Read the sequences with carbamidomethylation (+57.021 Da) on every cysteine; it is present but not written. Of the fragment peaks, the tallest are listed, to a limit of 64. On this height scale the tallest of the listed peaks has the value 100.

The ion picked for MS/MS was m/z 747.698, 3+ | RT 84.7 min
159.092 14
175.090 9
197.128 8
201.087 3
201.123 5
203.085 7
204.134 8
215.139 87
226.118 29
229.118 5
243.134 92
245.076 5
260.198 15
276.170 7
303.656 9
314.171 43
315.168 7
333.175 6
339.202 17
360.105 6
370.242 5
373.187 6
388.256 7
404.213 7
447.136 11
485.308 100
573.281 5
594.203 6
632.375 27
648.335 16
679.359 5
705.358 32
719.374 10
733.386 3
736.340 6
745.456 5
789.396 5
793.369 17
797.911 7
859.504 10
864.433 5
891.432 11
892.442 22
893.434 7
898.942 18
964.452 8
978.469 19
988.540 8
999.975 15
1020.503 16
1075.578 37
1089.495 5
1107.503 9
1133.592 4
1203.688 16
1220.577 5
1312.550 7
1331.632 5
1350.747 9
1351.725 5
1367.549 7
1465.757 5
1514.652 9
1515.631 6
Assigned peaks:
y2	260.198
y3	388.256
y4	485.308
y5	632.375
y6	745.456
y7	859.504
y8	988.540
y9	1075.578
y10	1203.688
y11	1350.747
y12	1465.757
y12 2+	733.386
y13 2+	797.911
y15 2+	898.942
y16 2+	964.452
y17 2+	999.975
b2	243.134
b3	314.171
y3-H2O	370.242
y13-NH3 2+	789.396
a2	215.139
int. AM-CO	175.090
int. EA	201.087
int. AM	203.085
int. PQ	226.118
int. DE	245.076
int. FK	276.170
int. PQI	339.202
int. DED	360.105
int. FPQ	373.187
int. SDED	447.136
First choice: LEAMSDEDFKSENIFPQIK
Match confidence: 99%
Mods: none
Formula: C99H153N23O34S
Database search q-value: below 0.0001
Order not shown by the fragments: L1-E2, S5-D6, I18-K19
Apparently also in the isolation window: KVSEEYGVQLESWGPFAEGK (3+, m/z 747.37): y2 204.134, y3 333.175, y4 404.213, y6 648.335, y7 705.358, b7 793.369, y8 891.432, b8 892.442, y9 978.469, b9 1020.503, y10 1107.503

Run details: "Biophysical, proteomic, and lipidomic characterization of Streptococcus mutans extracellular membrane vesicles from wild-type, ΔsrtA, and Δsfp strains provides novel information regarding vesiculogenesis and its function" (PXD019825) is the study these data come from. In terms of species, the sample is from Streptococcus mutans serotype C. Streptococcus mutans wild type and deletion mutants of sortase A and the 4'-phosphopantetheinyl transferase Sfp were compared. These runs are the proteomes of cytoplasmic membrane preparations from each strain. The design tests how the gene deletions change the membrane proteome. Experimental condition: material: cytoplasmic membrane; medium: Terleckyj defined medium; genotype: wild type. Proteins were subjected to digestion with trypsin. Instrument used: Q Exactive HF.